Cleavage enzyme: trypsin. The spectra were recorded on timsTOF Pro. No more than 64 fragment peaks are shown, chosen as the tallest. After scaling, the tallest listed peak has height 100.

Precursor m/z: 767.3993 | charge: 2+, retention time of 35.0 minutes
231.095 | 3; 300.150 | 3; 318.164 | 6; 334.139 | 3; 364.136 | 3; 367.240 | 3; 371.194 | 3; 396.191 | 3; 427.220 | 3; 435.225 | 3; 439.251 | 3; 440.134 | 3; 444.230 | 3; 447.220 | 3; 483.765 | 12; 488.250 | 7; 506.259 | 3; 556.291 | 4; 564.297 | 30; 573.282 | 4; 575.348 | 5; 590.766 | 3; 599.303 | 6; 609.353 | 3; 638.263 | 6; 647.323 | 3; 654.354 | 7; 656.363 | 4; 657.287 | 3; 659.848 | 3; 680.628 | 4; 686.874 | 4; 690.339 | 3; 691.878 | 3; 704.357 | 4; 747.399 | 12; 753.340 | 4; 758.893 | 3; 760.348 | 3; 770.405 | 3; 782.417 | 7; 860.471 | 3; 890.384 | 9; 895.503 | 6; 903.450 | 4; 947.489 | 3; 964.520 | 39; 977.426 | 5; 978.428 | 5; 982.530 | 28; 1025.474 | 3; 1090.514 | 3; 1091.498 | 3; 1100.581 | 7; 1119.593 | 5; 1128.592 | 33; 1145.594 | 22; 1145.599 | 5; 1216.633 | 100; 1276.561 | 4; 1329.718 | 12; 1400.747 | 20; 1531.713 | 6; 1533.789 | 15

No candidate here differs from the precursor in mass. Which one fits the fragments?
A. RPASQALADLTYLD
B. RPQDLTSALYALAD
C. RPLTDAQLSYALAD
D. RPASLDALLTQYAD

(C)
Totals of matched b and y ions: 1 for A, 7 for B, 10 for C and 2 for D.

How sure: very strong
Annotation: 318.164 (y3), 367.240 (b3), 654.354 (b6), 782.417 (b7), 895.503 (b8), 982.530 (b9), 1145.594 (b10), 1216.633 (b11), 1329.718 (b12), 1400.747 (b13), 300.150 (y3-H2O), 371.194 (y4-H2O), 439.251 (b8-H2O++), 964.520 (b9-H2O), 564.297 (b10-H2O++), 656.363 (b12-H2O++), 691.878 (b13-H2O++), 758.893 (precursor-NH3++), 1533.789 (precursor), 427.220 (int(PLTD)), 435.225 (int(LSYA))